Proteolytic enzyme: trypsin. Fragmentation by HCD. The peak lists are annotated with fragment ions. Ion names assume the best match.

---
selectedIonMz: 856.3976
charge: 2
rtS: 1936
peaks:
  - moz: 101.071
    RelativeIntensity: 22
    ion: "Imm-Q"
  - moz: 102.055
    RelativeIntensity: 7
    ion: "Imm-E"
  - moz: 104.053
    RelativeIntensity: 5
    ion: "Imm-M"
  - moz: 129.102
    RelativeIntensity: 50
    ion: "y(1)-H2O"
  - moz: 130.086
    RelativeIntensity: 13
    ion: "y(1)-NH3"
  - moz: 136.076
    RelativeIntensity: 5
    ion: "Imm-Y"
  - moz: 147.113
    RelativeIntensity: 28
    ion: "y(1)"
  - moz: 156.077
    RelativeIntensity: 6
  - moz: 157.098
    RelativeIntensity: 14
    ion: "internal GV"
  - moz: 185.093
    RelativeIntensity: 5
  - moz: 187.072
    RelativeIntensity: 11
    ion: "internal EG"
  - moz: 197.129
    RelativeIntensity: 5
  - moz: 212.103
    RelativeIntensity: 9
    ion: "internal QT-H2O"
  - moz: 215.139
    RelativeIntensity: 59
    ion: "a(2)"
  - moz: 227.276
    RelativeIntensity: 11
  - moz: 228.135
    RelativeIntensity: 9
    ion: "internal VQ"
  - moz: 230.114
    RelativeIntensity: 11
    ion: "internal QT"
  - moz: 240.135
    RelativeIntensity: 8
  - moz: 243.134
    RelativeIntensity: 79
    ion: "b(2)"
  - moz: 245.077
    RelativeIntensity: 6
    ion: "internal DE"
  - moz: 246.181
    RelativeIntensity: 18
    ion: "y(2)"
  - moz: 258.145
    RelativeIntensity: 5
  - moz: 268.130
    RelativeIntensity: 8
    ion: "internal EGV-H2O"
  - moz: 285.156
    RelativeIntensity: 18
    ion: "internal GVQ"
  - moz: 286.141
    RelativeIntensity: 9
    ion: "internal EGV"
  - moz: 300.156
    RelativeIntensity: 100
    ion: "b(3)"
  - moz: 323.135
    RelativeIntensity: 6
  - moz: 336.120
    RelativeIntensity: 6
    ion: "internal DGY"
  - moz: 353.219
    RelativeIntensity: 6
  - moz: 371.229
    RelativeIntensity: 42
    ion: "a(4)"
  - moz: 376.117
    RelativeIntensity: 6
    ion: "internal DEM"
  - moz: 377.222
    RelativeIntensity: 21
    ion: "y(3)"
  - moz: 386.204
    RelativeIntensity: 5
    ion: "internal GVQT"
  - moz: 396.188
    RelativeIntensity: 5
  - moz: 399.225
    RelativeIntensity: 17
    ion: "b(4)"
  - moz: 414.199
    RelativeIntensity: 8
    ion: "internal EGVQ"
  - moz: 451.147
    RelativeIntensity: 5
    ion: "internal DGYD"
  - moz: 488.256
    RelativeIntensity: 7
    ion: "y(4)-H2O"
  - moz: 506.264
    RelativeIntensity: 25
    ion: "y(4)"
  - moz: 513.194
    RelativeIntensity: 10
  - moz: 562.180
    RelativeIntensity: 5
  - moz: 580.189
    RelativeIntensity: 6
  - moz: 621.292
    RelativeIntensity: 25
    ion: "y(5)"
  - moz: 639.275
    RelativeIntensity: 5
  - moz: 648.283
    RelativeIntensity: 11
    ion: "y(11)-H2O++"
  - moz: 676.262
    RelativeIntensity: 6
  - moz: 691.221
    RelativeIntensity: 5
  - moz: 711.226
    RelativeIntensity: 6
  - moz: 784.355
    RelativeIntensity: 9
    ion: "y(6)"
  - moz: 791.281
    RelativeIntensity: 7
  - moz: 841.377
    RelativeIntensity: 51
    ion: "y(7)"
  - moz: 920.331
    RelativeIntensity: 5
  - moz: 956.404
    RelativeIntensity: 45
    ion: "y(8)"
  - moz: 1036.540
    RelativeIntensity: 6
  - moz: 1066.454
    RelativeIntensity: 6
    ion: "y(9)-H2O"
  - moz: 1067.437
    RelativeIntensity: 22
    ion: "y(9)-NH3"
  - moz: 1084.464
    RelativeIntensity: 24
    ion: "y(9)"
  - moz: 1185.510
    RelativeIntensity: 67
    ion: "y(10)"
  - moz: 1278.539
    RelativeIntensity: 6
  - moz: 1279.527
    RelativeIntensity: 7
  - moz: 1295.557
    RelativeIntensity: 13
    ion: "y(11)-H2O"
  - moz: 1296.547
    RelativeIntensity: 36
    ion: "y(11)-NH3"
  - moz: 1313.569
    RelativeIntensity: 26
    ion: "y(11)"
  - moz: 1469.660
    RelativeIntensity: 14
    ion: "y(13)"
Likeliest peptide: LEGVQTQDGYDEMVK (prob. 99%)
Formula: C72H114N18O28S
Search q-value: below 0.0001
Observed mass: 1710.781 Da
Stretches of unproven order: L1-E2